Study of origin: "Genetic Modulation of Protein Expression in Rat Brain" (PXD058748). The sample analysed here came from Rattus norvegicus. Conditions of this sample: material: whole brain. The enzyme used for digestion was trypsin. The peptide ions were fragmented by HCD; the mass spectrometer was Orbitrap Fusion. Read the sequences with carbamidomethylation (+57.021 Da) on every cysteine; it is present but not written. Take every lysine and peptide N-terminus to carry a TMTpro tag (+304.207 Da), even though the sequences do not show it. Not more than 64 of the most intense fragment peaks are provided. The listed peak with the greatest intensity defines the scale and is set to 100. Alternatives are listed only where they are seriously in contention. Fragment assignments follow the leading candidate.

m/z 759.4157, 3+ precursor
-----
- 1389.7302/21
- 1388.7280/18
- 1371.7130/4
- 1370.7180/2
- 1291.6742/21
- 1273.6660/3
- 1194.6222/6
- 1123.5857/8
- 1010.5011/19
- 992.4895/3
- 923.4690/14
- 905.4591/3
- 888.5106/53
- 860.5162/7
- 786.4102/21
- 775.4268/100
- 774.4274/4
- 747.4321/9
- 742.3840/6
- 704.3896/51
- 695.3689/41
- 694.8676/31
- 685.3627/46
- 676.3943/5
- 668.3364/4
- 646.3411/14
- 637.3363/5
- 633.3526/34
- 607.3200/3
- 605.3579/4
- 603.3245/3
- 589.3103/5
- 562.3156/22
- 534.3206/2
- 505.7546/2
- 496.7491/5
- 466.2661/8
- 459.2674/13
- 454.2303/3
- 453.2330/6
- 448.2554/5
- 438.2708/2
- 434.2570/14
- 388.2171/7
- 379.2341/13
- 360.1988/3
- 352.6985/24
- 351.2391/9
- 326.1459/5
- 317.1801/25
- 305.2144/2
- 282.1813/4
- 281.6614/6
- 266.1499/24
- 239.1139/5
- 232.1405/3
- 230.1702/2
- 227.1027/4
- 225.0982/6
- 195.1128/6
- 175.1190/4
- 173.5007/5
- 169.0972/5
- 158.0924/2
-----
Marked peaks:
ion	m/z
y1-NH3	158.0924
internal-PA	169.0972
y1	175.1190
internal-PP	195.1128
internal-SH	225.0982
internal-PE	227.1027
y2	232.1405
internal-HT	239.1139
internal-PPA	266.1499
internal-ALP	282.1813
tag ion	305.2144
internal-SHT	326.1459
y3	360.1988
internal-ALPP	379.2341
b1	434.2570
y8-H2O++	453.2330
internal-PEVQ	454.2303
y4	459.2674
internal-PPALS	466.2661
y9-H2O++	496.7491
y9++	505.7546
a2	534.3206
b2	562.3156
internal-PPALSH	603.3245
a3	605.3579
internal-PALSHT	607.3200
b3	633.3526
y12-H2O++	637.3363
y12++	646.3411
y6-NH3	668.3364
a4	676.3943
y6	685.3627
y13++	694.8676
y13++ 13C	695.3689
b4	704.3896
a5	747.4321
b5	775.4268
y7	786.4102
a6	860.5162
b6	888.5106
y8-H2O	905.4591
y8	923.4690
y9-H2O	992.4895
y9	1010.5011
y10	1123.5857
y11	1194.6222
y12-H2O	1273.6660
y12	1291.6742
y13-H2O	1370.7180
y13-NH3	1371.7130
y13	1388.7280
y13 13C	1389.7302
Top hit: EQAAALPPALSHTPEVQGR - near certain
Modifications: only the fixed ones | Theoretical neutral mass: 2275.2245 Da | Precursor mass error: +0.3 ppm | Intensity explained: 88% | Bond coverage: 17 of 18 | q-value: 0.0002 | Neutral mass: 2275.225 Da | Order not fixed by the main ion series: P14-E15